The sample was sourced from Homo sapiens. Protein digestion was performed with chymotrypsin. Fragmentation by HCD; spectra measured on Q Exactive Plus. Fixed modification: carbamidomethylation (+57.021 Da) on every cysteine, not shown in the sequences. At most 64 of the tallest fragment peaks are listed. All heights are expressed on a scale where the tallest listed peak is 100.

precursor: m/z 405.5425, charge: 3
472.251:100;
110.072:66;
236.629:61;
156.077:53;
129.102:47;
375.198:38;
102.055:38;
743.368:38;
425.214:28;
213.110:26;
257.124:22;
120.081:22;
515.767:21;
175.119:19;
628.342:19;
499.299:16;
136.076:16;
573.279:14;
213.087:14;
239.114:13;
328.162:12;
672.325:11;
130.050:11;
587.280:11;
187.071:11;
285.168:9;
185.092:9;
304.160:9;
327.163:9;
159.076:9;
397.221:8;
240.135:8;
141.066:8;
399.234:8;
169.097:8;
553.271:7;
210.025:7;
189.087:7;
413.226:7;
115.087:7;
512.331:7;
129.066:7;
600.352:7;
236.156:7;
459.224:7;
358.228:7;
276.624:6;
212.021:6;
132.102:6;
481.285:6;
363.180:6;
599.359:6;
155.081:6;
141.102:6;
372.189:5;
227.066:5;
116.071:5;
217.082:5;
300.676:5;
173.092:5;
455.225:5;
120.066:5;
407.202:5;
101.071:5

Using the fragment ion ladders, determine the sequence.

A neutral mass of 1213.606 Da follows from the precursor at m/z 405.5425 with charge 3+.

y ions read from the C-terminal end; the starting point is water plus a proton (19.018):
y1 175.119: +156.101 = R
y2 304.160: +129.041 = E
y3 375.198: +71.038 = A
y4 472.251: +97.053 = P
y5 587.280: +115.029 = D
Spacing between the final y ion and MH+: 627.33 = residues not identified by this step

b ions: N-terminus first, starting mass one proton (1.007):
b 129.066: +128.059 = a gap (could be Q, or A + G, in either order)
b 285.168: +156.102 = R
b 499.299: +214.131 = a gap (could be L/I + T, in either order)
b 628.342: +129.043 = E
b 743.368: +115.026 = D

From these steps alone: [128.059 Da]R[214.131 Da]EDPAER.

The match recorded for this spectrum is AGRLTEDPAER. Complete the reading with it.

128.059 = AG (calculated 128.059)
214.131 = LT (calculated 214.132)
The whole peptide comes to 1213.605 Da, against 1213.606 measured.

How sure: secure, 99%
Peak identities: 175.12 [y1] | 304.16 [y2] | 375.20 [y3] | 472.25 [y4] | 236.63 [y4++] | 587.28 [y5] | 129.07 [b2] | 285.17 [b3] | 499.30 [b5] | 628.34 [b6] | 743.37 [b7] | 372.19 [b7++] | 455.23 [y4-NH3] | 481.29 [b5-H2O] | 363.18 [b7-H2O++] | 101.07 [a2] | 102.06 [imm(E)]